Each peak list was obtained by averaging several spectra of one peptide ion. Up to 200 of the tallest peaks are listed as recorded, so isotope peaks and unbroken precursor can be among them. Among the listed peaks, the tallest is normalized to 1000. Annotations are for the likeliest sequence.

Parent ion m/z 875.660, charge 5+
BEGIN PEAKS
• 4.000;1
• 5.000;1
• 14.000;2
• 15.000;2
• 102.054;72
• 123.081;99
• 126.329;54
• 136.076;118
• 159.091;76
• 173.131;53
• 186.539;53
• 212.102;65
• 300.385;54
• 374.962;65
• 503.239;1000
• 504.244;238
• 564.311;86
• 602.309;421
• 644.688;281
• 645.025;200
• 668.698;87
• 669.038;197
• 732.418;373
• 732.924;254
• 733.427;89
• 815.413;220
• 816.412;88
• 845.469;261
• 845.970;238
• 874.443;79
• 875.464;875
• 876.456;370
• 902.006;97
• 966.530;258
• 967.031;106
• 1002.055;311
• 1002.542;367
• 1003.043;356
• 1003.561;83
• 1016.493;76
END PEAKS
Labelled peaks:
102.054: immonium E
136.076: immonium Y
503.239: y4
504.244: y4 iso1
602.309: y5
644.688: b16^3+
645.025: b16^3+ iso1
732.418: b12^2+
732.924: b12^2+ iso1
733.427: b12^2+ iso2
845.469: b14^2+
845.970: b14^2+ iso1
902.006: b15^2+
966.530: b16^2+
967.031: b16^2+ iso1
1002.055: b17^2+
1002.542: b17^2+ iso1
1003.043: b17^2+ iso2
1003.561: b17^2+ iso3
Assignment: RVVELEKPHYIVPEIEAIATDMLIQLEEEGLN[Deamidated]VVPC[Carbamidomethyl]AR (weak, 55%); or RVVELEKPHYIVPEIEAIATDMLIQ[Deamidated]LEEEGLNVVPC[Carbamidomethyl]AR (very weak, 5%)
These differ only in where the modification sits.

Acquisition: Organism of origin: Escherichia coli. The method of fragmentation was HCD.